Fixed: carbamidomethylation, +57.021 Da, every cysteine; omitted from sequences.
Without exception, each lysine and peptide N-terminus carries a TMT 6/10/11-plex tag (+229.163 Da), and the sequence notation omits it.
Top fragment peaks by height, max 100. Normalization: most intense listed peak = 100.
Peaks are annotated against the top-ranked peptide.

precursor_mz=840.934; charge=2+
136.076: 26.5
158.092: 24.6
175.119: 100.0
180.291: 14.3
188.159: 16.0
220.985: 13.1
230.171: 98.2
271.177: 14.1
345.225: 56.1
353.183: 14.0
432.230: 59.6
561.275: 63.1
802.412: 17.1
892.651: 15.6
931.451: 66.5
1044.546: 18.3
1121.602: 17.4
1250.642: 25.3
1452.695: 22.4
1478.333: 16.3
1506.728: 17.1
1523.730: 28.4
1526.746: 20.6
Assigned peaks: y1 +R (175.12); y3 +GL (345.23); b2 +SD (432.23); b3 +E (561.28); b5 +LQ (802.41); b6 +E (931.45); b7 +L (1044.55); b11 (1506.73); y1-17 (158.09); y2-17 (271.18); immonium Y (136.08); tag ion (230.17)
Best hit: SDELQELYEGLR
P(correct): 99%
Mods: only the fixed ones
Monoisotopic mass: 1679.8569 Da
Backbone bonds with an ion: 7 of 11
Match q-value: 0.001
Termini: one end was not made by the enzyme

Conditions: The sample analysed here came from Homo sapiens. Kinobeads competition pull-down with PARP inhibitors (olaparib, talazoparib, niraparib) in a lysate mix of human cell lines and placenta, in a 9-point dose-response with TMT quantification. The aim is to find kinase off-targets of each inhibitor. Sample conditions: material: lysate mix of HEK293, K-562, HepG2 cells and placenta; method: kinobeads pull-down, TMT labelled. The protein sample was treated with trypsin for digestion.